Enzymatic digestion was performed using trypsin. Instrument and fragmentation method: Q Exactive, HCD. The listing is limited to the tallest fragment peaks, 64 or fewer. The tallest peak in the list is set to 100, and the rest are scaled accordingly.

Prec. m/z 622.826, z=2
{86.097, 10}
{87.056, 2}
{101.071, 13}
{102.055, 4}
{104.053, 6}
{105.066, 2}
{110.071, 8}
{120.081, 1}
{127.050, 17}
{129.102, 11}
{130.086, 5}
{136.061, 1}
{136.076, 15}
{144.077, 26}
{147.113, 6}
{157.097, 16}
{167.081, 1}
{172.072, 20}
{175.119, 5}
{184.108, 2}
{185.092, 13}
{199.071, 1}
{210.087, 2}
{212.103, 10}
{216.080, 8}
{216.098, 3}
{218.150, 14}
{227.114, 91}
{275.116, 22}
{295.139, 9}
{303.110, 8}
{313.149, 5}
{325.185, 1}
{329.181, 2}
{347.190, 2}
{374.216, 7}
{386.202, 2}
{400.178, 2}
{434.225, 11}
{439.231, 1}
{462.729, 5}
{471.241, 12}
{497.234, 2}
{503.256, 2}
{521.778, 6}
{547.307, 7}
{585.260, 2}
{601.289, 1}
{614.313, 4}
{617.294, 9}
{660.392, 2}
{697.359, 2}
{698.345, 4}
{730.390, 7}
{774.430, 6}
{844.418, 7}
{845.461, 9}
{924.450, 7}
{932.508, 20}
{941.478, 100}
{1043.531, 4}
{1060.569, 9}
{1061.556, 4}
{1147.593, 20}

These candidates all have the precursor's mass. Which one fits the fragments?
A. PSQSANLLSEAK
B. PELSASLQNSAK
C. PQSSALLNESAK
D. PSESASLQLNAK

Which one? A, PSQSANLLSEAK.

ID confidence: very high, 99%
What each peak is:
- 147.113: y(1)
- 218.150: y(2)
- 347.190: y(3)
- 434.225: y(4)
- 547.307: y(5)
- 660.392: y(6)
- 774.430: y(7)
- 845.461: y(8)
- 932.508: y(9)
- 1060.569: y(10)
- 1147.593: y(11)
- 185.092: b(2)
- 313.149: b(3)
- 400.178: b(4)
- 585.260: b(6)
- 698.345: b(7)
- 129.102: y(1)-H2O
- 130.086: y(1)-NH3
- 329.181: y(3)-H2O
- 1043.531: y(10)-NH3
- 521.778: y(10)-H2O++
- 167.081: b(2)-H2O
- 295.139: b(3)-H2O
- 157.097: a(2)
- 614.313: precursor-NH3++
- 386.202: int(SANL)
- 86.097: imm L/I
- 87.056: imm N
- 101.071: imm Q
- 102.055: imm E